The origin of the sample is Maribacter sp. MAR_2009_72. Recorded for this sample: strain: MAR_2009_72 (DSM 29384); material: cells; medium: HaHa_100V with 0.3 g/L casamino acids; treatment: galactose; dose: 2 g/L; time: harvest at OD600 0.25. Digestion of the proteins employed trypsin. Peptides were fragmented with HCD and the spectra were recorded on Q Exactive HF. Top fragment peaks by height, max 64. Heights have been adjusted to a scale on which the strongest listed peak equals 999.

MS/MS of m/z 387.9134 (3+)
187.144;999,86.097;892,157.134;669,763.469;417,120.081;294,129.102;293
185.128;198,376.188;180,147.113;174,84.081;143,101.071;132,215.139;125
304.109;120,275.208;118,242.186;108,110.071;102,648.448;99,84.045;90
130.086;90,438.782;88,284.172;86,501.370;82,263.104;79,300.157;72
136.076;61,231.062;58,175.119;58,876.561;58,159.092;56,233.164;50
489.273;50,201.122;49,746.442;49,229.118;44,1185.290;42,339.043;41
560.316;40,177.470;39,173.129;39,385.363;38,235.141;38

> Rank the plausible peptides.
{"TLAIDFLLKK": "99%"}

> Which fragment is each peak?
84.081  imm. K-NH3
86.097  imm. L/I
120.081  imm. F
129.102  y(1)-H2O
130.086  y(1)-NH3
147.113  y(1)
157.134  internal LA-CO
185.128  internal LA
187.144  a(2)
201.122  internal ID-CO
215.139  b(2)
229.118  internal ID
242.186  internal LK
263.104  internal DF
275.208  y(2)
300.157  internal AID
376.188  internal IDF
438.782  y(7)++
489.273  internal IDFL
501.370  y(4)
648.448  y(5)
746.442  y(6)-NH3
763.469  y(6)
876.561  y(7)

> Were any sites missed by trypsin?
Cleavage did not occur after K9; the total is 1.

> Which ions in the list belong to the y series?
y1, y2, y4, y5, y6 and y7.